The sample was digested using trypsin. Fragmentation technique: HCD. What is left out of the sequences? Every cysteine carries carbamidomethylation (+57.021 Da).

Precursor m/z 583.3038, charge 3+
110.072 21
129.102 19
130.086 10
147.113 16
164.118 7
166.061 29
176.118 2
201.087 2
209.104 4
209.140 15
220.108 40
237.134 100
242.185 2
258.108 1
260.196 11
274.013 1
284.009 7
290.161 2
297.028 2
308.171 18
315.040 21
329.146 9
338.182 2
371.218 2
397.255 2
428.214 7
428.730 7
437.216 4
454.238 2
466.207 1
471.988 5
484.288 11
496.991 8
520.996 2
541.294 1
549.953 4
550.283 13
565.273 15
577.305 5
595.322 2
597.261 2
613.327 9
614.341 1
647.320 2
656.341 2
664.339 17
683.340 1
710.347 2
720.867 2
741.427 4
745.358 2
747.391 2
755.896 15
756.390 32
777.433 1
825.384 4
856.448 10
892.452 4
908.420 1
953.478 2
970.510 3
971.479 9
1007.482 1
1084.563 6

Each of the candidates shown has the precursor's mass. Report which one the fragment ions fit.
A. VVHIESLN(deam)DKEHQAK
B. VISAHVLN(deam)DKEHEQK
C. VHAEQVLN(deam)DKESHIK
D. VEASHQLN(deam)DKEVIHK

C (VHAEQVLN(deam)DKESHIK). b and y ions matched: 2 for A, 1 for B, 22 for C and 2 for D.

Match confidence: 0.99
Matched peaks:
110.072	immonium H
129.102	y1-H2O
130.086	y1-NH3
147.113	y1
201.087	internal AE
209.104	internal HA
209.140	a2
237.134	b2
242.185	y2-H2O
258.108	internal EQ
260.196	y2
290.161	b3-H2O
308.171	b3
329.146	internal AEQ
338.182	internal SHI
371.218	y6^2
397.255	y3
428.214	internal AEQV
428.730	y7^2
437.216	b4
466.207	internal HAEQ
484.288	y4
550.283	y14^3
565.273	b5
577.305	parent-H2O^3
595.322	y5-H2O
613.327	y5
647.320	b6-NH3
656.341	y11^2
664.339	b6
720.867	y12^2
741.427	y6
747.391	y13-H2O^2
756.390	y13^2
777.433	b7
856.448	y7
892.452	b8
953.478	y8-H2O
971.479	y8
1007.482	b9
1084.563	y9